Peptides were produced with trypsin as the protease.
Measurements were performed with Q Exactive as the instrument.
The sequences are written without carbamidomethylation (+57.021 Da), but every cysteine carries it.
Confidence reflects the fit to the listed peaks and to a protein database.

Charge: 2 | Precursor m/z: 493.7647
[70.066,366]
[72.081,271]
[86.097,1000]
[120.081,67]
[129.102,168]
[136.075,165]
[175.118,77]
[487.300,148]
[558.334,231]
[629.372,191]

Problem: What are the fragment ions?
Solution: 86.097 = imm(L/I), 175.118 = y1, 487.300 = y4, 558.334 = y5, 629.372 = y6

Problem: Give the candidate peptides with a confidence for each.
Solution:
* EDLAALQAR, very strong, 99%

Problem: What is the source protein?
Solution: Exostosin-2 (EXT2, O77783), residues 267 to 275.

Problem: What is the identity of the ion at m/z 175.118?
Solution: m/z 175.118 = y1; the last residue (R), charge 1+.